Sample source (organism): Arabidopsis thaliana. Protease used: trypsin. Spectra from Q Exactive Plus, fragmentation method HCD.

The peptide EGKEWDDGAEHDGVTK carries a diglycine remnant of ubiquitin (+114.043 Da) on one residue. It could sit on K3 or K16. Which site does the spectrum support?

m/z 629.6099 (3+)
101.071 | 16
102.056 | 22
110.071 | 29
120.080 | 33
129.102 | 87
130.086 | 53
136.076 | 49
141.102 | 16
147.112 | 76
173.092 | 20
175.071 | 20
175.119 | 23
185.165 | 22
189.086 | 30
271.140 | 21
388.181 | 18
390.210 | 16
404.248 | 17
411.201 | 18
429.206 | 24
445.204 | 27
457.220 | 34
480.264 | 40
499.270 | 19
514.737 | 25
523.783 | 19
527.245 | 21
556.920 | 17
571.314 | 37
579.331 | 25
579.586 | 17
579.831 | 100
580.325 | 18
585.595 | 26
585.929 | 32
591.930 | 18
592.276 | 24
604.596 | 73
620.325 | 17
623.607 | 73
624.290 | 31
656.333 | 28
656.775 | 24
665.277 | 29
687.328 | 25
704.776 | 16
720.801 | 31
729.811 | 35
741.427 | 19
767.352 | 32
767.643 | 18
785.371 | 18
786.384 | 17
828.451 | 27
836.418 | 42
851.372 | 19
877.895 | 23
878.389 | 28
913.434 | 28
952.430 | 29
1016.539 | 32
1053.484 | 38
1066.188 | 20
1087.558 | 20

ion(s): y1 at 147.112, y9^2 at 457.220 and y13^2 at 729.811 | fits: K3 | does not fit: K16. EGK(gg)EWDDGAEHDGVTK, with K3 as the site.

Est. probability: 99%
Fragment annotation: 102.06 = a1 | 110.07 = H immonium | 129.10 = y1-H2O | 130.09 = y1-NH3 | 147.11 = y1 | 404.25 = y4 | 411.20 = b3-H2O | 429.21 = b3 | 457.22 = y9^2 | 514.74 = y10^2 | 623.61 = parent-H2O^3 | 656.33 = y6 | 656.78 = y12-NH3^2 | 720.80 = y13-H2O^2 | 729.81 = y13^2 | 785.37 = y7 | 913.43 = y9